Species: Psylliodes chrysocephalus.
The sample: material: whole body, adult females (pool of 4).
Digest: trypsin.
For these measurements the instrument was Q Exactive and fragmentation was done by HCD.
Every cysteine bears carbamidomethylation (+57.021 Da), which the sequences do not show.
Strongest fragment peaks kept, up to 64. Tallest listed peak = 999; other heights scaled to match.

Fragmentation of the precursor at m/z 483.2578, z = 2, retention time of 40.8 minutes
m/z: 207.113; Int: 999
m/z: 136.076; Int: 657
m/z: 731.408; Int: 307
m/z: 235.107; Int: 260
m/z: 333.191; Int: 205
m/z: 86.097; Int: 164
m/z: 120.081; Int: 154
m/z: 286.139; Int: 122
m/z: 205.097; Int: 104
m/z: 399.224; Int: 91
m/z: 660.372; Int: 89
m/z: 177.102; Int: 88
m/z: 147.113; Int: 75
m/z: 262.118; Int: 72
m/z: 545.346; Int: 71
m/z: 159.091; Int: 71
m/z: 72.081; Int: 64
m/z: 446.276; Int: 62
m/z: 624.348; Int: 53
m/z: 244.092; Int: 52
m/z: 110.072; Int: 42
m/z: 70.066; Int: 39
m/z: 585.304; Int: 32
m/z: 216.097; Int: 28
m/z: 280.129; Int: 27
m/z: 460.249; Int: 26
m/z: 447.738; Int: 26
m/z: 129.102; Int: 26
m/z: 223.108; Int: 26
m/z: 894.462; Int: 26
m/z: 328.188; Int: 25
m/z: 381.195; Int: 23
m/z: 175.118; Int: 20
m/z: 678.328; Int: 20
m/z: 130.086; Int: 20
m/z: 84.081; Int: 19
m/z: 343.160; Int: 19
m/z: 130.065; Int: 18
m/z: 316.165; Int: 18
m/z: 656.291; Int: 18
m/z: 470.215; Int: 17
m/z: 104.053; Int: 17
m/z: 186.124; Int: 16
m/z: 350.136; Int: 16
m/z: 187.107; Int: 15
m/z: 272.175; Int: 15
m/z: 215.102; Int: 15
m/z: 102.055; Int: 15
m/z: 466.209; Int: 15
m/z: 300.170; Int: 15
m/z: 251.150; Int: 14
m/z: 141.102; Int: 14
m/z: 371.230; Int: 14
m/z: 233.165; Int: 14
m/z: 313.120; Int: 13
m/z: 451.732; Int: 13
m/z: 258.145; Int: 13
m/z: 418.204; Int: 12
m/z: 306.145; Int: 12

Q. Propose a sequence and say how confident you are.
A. AYADVLWK (confidence 99%)

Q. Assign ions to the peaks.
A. 207.113 is a2, 136.076 is Imm-Y, 731.408 is y6, 235.107 is b2, 333.191 is y2, 86.097 is Imm-L/I, 286.139 is internal-ADV, 399.224 is internal-ADVL, 660.372 is y5, 147.113 is y1, 545.346 is y4, 159.091 is Imm-W, 72.081 is Imm-V, 446.276 is y3, 447.738 is y7++, 129.102 is y1-H2O, 328.188 is internal-DVL, 130.086 is y1-NH3, 84.081 is Imm-K-NH3, 316.165 is y2-NH3, 350.136 is internal-YAD, 187.107 is internal-DV-CO, 272.175 is internal-LW-CO, 215.102 is internal-DV, 300.170 is internal-LW, 306.145 is b3
Further peaks fit a co-eluting peptide: HFGAGWLSMANAGK [z=3] - 460.249 is y5, 470.215 is b5, 656.291 is b6, 678.328 is y7